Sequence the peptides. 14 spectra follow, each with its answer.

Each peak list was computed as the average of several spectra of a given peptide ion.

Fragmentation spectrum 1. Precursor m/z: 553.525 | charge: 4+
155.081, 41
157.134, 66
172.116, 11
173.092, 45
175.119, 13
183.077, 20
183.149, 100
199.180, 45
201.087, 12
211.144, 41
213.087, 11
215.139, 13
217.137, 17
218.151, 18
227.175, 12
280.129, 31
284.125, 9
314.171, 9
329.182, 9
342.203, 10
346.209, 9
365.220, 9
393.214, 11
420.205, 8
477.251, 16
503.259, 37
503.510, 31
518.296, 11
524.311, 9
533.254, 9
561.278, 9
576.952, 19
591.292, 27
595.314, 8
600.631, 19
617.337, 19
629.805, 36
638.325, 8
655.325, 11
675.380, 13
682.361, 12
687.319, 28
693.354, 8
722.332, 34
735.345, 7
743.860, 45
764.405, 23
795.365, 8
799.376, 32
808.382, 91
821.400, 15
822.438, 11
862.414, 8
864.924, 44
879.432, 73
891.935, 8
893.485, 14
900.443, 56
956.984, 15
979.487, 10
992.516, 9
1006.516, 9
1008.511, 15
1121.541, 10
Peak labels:
* 173.092 = a2
* 183.077 = b2-18
* 201.087 = b2
* 218.151 = y2
* 280.129 = b3-18
* 314.171 = internal AIE
* 329.182 = y3-17
* 346.209 = y3
* 393.214 = b4-18
* 477.251 = y4
* 503.510 = y17(4+)
* 524.311 = internal PLAIE
* 591.292 = y5
* 722.332 = y6
* 735.345 = y12-18(2+)
* 821.400 = y7
* 891.935 = y15-18(2+)
Best candidate: EAPLAIELDHDK[Carboxymethyl]VMNMQAK
Chance of being right: 0.90

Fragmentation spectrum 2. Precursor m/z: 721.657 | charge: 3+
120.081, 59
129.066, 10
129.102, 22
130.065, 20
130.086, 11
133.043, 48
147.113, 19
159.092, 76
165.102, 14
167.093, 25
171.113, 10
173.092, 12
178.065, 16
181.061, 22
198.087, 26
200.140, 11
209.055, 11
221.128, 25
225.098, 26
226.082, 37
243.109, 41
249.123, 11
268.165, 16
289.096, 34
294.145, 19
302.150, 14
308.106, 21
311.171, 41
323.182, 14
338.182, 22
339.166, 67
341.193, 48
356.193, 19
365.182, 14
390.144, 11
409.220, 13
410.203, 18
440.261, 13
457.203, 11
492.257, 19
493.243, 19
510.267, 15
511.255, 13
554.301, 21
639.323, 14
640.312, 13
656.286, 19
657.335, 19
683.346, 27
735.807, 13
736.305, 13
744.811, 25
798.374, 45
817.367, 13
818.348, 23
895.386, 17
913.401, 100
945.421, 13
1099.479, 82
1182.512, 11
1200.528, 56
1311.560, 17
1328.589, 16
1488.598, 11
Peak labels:
* 120.081 = imm F
* 129.102 = y1-18
* 130.086 = y1-17
* 133.043 = imm C(cam)
* 147.113 = y1
* 159.092 = imm W
* 173.092 = internal AT
* 221.128 = internal TF-28
* 225.098 = b2-18
* 226.082 = b2-17
* 243.109 = b2
* 249.123 = internal TF
* 289.096 = internal C[Carbamidomethyl]Q
* 308.106 = internal FC[Carbamidomethyl]
* 323.182 = y2-18
* 338.182 = b3-18
* 339.166 = b3-17
* 341.193 = y2
* 356.193 = b3
* 390.144 = internal C[Carbamidomethyl]QT
* 409.220 = b4-18
* 410.203 = b4-17
* 440.261 = y3
* 457.203 = y7(2+)
* 510.267 = b5-18
* 511.255 = b5-17
* 554.301 = y4
* 656.286 = y10-17(2+)
* 657.335 = b6-18
* 683.346 = y5
* 735.807 = y11-18(2+)
* 736.305 = y11-17(2+)
* 744.811 = y11(2+)
* 798.374 = y6
* 817.367 = b7-18
* 818.348 = y12(2+)
* 895.386 = y7-18
* 913.401 = y7
* 945.421 = b8-18
* 1099.479 = y8
* 1182.512 = y9-18
* 1200.528 = y9
* 1311.560 = y10-17
* 1328.589 = y10
Best candidate: QNLATFC[Carbamidomethyl]QTWDDENVH[Carbamidomethyl]K
Chance of being right: 0.99

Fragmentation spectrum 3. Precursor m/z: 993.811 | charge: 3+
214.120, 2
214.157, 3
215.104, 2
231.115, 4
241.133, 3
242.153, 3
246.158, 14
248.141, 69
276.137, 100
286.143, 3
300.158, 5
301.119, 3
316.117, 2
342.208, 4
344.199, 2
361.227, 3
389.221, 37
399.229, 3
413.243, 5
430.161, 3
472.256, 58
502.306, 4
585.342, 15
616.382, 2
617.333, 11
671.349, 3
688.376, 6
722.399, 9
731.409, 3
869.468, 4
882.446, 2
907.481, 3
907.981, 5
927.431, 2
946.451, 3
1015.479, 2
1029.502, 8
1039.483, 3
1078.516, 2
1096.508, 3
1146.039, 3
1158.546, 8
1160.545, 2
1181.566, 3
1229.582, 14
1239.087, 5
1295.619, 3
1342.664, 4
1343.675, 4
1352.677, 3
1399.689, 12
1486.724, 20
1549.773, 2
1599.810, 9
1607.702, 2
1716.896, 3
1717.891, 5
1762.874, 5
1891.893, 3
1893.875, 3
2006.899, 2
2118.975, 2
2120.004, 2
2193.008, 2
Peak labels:
* 242.153 = internal GLA
* 246.158 = y2
* 286.143 = internal DAV
* 300.158 = internal IDA
* 301.119 = internal NGE
* 316.117 = internal GEE
* 342.208 = internal IID
* 399.229 = internal IDAV
* 413.243 = internal AIID
* 430.161 = internal NGEE
* 472.256 = y4
* 585.342 = y5
* 671.349 = b6-18
* 722.399 = y6
* 869.468 = y7
* 946.451 = y16(2+)
* 1029.502 = y8
* 1039.483 = y18(2+)
* 1096.508 = y19(2+)
* 1146.039 = y20(2+)
* 1158.546 = y9
* 1181.566 = y21(2+)
* 1229.582 = y10
* 1239.087 = y22(2+)
* 1295.619 = y23(2+)
* 1342.664 = y11
* 1343.675 = y11 M+1
* 1399.689 = y12
* 1486.724 = y13
* 1599.810 = y14
* 1762.874 = y15
* 1891.893 = y16
Best candidate: [Carboxymethyl]-FAIIDAVNGEEYLSGLAEC[Carbamidomethyl]FHLPEAR
Chance of being right: 0.99

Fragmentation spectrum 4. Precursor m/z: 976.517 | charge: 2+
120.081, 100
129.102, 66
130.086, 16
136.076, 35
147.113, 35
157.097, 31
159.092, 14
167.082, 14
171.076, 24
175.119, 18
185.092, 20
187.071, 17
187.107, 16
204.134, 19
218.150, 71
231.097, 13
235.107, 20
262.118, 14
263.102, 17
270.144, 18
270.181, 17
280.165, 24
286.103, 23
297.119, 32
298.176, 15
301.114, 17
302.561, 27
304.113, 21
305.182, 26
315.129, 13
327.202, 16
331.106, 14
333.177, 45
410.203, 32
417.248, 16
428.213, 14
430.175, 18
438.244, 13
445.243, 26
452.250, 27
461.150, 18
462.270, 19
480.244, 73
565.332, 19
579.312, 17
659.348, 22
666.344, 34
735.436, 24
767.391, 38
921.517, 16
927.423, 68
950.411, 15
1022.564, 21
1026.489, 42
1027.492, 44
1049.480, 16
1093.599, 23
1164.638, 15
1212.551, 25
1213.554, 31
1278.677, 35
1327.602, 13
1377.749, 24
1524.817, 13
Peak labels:
* 120.081 = imm F
* 129.102 = y1-18
* 130.086 = y1-17
* 147.113 = y1
* 157.097 = a2
* 159.092 = imm W
* 167.082 = b2-18
* 185.092 = b2
* 187.107 = y2-17
* 204.134 = y2
* 297.119 = b3-18
* 305.182 = y3
* 315.129 = b3
* 410.203 = b4-18
* 428.213 = b4
* 452.250 = y4
* 565.332 = y5
* 735.436 = y7
* 921.517 = y8
* 1022.564 = y9
* 1093.599 = y10
* 1164.638 = y11
* 1278.677 = y12
* 1377.749 = y13
* 1524.817 = y14
Best candidate: SPS[Carbamyl]LFVNAATWGLLFTGK
Chance of being right: 0.99

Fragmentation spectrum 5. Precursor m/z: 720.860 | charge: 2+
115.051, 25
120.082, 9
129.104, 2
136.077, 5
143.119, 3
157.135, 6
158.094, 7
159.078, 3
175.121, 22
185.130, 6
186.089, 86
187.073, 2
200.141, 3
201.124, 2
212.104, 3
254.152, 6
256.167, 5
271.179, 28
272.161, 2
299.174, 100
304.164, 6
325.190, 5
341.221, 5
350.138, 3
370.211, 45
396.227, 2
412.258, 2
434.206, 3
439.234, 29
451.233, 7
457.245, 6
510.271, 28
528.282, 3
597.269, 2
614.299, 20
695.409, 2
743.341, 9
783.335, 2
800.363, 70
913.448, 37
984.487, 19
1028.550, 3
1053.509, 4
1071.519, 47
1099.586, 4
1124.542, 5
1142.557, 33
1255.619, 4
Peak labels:
* 115.051 = b1
* 120.082 = imm F
* 136.077 = imm Y
* 157.135 = internal AL-28
* 158.094 = a2
* 159.078 = internal AS
* 175.121 = y1
* 185.130 = internal AL
* 186.089 = b2
* 187.073 = internal GE
* 254.152 = internal LAS-18
* 256.167 = internal ALA
* 271.179 = a3
* 272.161 = internal LAS
* 299.174 = b3
* 304.164 = y2
* 350.138 = internal GEY
* 370.211 = b4
* 434.206 = y3-17
* 439.234 = b5-18
* 451.233 = y3
* 457.245 = b5
* 510.271 = b6-18
* 528.282 = b6
* 597.269 = y4-17
* 614.299 = y4
* 743.341 = y5
* 783.335 = y6-17
* 800.363 = y6
* 913.448 = y7
* 984.487 = y8
* 1053.509 = y9-18
* 1071.519 = y9
* 1124.542 = y10-18
* 1142.557 = y10
Best candidate: [Carbamyl]-AALASALGEYFER
Chance of being right: 0.99

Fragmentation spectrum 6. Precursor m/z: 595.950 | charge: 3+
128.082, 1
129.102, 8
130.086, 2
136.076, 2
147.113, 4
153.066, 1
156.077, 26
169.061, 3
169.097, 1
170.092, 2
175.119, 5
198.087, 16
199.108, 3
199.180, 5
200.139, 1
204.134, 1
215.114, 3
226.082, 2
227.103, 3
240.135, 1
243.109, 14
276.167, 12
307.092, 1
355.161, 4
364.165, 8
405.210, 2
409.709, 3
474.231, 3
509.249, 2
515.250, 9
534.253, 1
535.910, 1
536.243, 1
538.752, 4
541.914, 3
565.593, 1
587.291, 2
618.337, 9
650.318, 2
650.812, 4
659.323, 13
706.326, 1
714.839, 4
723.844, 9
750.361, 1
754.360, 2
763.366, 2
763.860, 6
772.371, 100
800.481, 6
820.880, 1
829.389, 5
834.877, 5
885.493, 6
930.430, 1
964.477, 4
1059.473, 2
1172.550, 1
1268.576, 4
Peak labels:
* 175.119 = y1
* 199.108 = internal PE-28
* 215.114 = a2
* 226.082 = b2-17
* 227.103 = internal PE
* 243.109 = b2
* 276.167 = y2
* 355.161 = internal PEQ
* 405.210 = y3
* 409.709 = y6(2+)
* 474.231 = y7(2+)
* 515.250 = y12(3+)
* 534.253 = y4
* 538.752 = y8(2+)
* 650.318 = y10-18(2+)
* 650.812 = y10-17(2+)
* 659.323 = y10(2+)
* 714.839 = y11-18(2+)
* 723.844 = y11(2+)
* 763.366 = y12-18(2+)
* 763.860 = y12-17(2+)
* 772.371 = y12(2+)
* 820.880 = y13-17(2+)
* 829.389 = y13(2+)
* 930.430 = y7-17
* 1059.473 = y8-17
* 1172.550 = y9-17
Best candidate: [Carbamidomethyl]-ANPEQLEEQREETR
Chance of being right: 0.99

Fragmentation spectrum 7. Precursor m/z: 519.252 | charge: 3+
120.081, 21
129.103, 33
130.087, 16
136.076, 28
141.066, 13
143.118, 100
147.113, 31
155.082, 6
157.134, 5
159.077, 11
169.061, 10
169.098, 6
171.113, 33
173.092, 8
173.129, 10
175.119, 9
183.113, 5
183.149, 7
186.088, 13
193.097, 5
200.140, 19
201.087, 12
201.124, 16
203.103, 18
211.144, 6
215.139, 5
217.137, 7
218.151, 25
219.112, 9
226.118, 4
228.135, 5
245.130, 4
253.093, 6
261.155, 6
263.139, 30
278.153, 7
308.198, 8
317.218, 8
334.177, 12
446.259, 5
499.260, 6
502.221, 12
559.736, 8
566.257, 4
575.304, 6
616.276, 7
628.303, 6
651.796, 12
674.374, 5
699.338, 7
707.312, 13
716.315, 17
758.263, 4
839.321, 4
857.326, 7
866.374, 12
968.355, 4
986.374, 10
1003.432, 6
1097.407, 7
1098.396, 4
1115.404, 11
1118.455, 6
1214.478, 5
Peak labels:
* 129.103 = y1-18
* 130.087 = y1-17
* 143.118 = a2
* 147.113 = y1
* 171.113 = b2
* 200.140 = y2-18
* 201.124 = y2-17
* 218.151 = y2
* 317.218 = y3
* 446.259 = y4
Best candidate: AVEALDHC[Carbamidomethyl]VDEVAK
Chance of being right: 0.90

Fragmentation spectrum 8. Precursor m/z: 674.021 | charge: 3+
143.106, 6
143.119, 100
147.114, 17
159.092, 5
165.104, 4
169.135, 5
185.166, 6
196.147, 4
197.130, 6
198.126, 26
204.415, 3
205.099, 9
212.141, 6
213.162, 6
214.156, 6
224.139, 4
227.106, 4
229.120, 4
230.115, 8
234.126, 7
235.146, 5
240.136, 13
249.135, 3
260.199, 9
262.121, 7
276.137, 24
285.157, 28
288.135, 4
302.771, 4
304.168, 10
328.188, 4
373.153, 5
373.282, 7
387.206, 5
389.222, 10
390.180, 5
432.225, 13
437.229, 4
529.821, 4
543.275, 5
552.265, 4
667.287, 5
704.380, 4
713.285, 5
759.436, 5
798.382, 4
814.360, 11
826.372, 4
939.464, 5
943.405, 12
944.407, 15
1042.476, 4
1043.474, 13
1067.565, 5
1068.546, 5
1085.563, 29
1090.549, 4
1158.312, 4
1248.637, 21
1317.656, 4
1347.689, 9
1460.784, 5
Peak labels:
* 143.119 = a1
* 147.114 = y1
* 185.166 = internal IV-28
* 213.162 = internal IV
* 229.120 = internal DL
* 234.126 = internal NF-28
* 260.199 = y2
* 262.121 = internal NF
* 276.137 = internal FQ
* 285.157 = b2
* 373.282 = y3
* 389.222 = internal FQI
* 390.180 = internal NFQ
* 432.225 = b3
* 543.275 = y9(2+)
* 713.285 = internal PNDRDD
* 759.436 = y6
* 1067.565 = y9-18
* 1068.546 = y9-17
* 1085.563 = y9
* 1248.637 = y10
* 1347.689 = y11
* 1460.784 = y12
Best candidate: [Carbamidomethyl]-LNFQIVYPNDRDDLLK
Chance of being right: 0.99

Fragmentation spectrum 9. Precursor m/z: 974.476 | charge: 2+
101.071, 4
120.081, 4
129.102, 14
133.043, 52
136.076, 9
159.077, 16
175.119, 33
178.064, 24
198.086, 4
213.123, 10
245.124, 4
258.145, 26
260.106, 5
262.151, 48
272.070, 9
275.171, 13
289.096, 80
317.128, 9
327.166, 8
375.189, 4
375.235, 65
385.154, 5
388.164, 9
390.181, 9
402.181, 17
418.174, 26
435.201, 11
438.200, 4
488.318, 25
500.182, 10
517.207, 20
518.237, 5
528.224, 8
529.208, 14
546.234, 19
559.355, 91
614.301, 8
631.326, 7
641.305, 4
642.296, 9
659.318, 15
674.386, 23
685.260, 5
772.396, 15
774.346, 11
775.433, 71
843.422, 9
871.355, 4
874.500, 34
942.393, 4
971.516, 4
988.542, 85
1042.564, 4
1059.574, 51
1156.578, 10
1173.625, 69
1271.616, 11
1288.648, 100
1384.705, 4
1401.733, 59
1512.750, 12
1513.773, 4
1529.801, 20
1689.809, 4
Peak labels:
* 133.043 = imm C(cam)
* 159.077 = b2
* 175.119 = y1
* 245.124 = y2-17
* 258.145 = b3
* 260.106 = internal VC[Carbamidomethyl]
* 262.151 = y2
* 317.128 = internal GVC[Carbamidomethyl]
* 375.235 = y3
* 390.181 = a4
* 418.174 = b4
* 488.318 = y4
* 529.208 = b5-18
* 559.355 = y5
* 642.296 = b6-18
* 674.386 = y6
* 775.433 = y7
* 871.355 = b8-18
* 874.500 = y8
* 942.393 = b9-18
* 971.516 = y9-17
* 988.542 = y9
* 1059.574 = y10
* 1173.625 = y11
* 1271.616 = y12-17
* 1288.648 = y12
* 1384.705 = y13-17
* 1401.733 = y13
Best candidate: TGVC[Carbamidomethyl]Q[Deamidated]LDNANVTDAILSR
Chance of being right: 0.98

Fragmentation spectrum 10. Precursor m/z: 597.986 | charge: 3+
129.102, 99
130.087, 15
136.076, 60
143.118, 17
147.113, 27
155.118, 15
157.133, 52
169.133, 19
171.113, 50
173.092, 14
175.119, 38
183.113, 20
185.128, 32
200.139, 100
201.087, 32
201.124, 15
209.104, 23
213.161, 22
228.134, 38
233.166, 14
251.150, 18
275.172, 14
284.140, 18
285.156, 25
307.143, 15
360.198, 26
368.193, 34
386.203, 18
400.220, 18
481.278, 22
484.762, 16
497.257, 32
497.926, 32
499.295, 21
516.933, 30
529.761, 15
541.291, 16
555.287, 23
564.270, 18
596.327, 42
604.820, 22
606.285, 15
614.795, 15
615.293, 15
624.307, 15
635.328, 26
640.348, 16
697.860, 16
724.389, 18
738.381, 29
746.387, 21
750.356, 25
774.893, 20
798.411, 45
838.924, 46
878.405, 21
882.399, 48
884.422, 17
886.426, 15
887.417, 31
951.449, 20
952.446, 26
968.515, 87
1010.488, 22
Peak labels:
* 143.118 = a2
* 171.113 = b2
* 175.119 = y1
* 360.198 = y4
* 497.257 = y5
* 541.291 = y15(3+)
* 596.327 = y6
* 724.389 = y7
* 884.422 = y8
Best candidate: IGAGPWVVKC[Carbamidomethyl]QVHAGGR
Chance of being right: 0.90

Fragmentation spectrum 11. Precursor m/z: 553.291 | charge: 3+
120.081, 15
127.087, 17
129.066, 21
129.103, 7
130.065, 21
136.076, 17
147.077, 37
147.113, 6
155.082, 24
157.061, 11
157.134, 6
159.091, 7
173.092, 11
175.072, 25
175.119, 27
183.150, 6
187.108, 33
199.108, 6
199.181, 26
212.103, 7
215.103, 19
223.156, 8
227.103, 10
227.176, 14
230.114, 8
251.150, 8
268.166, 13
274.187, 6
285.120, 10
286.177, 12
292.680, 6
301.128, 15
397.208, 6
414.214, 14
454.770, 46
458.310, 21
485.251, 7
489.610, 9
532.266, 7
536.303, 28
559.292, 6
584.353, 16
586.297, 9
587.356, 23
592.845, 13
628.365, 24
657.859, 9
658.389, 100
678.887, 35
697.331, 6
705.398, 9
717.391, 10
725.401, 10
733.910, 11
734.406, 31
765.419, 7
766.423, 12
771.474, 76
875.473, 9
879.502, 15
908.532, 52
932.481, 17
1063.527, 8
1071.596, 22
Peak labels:
* 127.087 = a2
* 155.082 = b2
* 175.119 = y1
* 268.166 = b3
* 532.266 = y10(2+)
* 717.391 = y6
* 932.481 = y9
* 1063.527 = y10
Best candidate: GPLIDVMGSAGEDLKR
Chance of being right: 0.90

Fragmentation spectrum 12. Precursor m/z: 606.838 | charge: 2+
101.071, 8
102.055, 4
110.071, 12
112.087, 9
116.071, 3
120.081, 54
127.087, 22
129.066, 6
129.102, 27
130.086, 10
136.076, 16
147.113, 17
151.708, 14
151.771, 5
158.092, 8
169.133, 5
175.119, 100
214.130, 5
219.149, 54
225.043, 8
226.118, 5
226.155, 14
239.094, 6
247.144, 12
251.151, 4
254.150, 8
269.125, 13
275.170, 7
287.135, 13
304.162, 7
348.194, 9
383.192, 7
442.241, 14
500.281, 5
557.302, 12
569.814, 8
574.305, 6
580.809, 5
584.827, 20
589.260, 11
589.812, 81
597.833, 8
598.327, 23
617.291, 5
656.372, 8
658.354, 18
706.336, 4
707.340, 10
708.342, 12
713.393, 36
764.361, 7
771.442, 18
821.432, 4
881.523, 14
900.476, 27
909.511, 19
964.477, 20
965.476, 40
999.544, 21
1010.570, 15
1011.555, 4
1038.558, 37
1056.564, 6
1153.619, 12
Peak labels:
* 102.055 = imm E
* 112.087 = imm R-17
* 158.092 = y1-17
* 175.119 = y1
* 214.130 = b1
* 254.150 = internal GPV
* 287.135 = y2-17
* 304.162 = y2
* 348.194 = b6-18(2+)
* 383.192 = internal GPVE
* 442.241 = b3
* 500.281 = y4
* 557.302 = y5
* 597.833 = p-18(2+)
* 598.327 = p-17(2+)
* 656.372 = b5
* 658.354 = y6
* 713.393 = b6
* 771.442 = y7
* 881.523 = a8
* 900.476 = y8
* 909.511 = b8
* 999.544 = y9
* 1010.570 = a9
* 1038.558 = b9
Best candidate: [Carbamidomethyl]-RVEITGPVER
Chance of being right: 0.99

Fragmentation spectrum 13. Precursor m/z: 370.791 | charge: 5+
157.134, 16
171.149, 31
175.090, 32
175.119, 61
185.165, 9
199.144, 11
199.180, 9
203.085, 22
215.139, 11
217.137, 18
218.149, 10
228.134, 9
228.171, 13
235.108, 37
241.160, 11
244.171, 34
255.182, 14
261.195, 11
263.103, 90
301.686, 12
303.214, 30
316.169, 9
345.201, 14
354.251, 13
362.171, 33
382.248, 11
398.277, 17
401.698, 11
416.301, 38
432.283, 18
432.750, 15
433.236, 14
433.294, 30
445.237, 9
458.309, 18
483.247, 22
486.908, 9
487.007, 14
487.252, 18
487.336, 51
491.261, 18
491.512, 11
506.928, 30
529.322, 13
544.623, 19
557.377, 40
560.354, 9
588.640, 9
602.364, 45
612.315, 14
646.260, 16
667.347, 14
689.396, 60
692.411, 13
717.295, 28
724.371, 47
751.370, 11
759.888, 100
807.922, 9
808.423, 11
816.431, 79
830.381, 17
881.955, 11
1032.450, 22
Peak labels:
* 175.119 = y1
* 244.171 = y4(2+)
* 301.686 = y5(2+)
* 303.214 = y2
* 345.201 = y6(2+)
* 416.301 = y3
* 445.237 = y11(3+)
* 483.247 = y12(3+)
* 487.336 = y4
* 506.928 = y13(3+)
* 544.623 = y14(3+)
* 602.364 = y5
* 667.347 = y11(2+)
* 689.396 = y6
* 724.371 = y12(2+)
* 751.370 = y13-17(2+)
* 759.888 = y13(2+)
* 807.922 = y14-17(2+)
* 808.423 = y14-17(2+) M+1
* 816.431 = y14(2+)
Best candidate: AM[Oxidation]LANMRDELSDALKR
Chance of being right: 0.98

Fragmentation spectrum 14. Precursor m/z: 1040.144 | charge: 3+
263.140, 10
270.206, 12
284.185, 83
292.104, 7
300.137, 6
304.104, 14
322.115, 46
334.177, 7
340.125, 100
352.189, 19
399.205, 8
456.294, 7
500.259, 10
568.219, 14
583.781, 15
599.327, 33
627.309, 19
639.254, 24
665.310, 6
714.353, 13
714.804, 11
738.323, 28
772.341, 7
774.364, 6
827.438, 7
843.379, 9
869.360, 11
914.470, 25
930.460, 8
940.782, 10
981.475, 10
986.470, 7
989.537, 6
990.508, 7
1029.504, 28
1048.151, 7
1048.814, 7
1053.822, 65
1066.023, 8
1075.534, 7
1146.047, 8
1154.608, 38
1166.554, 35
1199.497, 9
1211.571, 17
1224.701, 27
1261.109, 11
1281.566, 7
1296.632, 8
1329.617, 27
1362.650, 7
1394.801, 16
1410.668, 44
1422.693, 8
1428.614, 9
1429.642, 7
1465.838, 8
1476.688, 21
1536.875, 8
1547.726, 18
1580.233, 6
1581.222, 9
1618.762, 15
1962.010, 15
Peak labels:
* 300.137 = internal PMA
* 322.115 = b3-18
* 340.125 = b3
* 399.205 = internal PMAV
* 500.259 = y4
* 568.219 = b5
* 583.781 = y10(2+)
* 599.327 = y5
* 639.254 = b6
* 665.310 = y11(2+)
* 714.353 = y6
* 738.323 = b7
* 774.364 = y13(2+)
* 827.438 = y7
* 914.470 = y8
* 930.460 = y17(2+)
* 1029.504 = y9
* 1066.023 = y20(2+)
* 1166.554 = y10
* 1329.617 = y11
* 1476.688 = y12
* 1547.726 = y13
* 1618.762 = y14
Best candidate: DSHPMAVM[Oxidation]CGITGALAAFYHDSLDVNNPR
Chance of being right: 0.99

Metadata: The sample was sourced from Escherichia coli. The fragmentation method was HCD.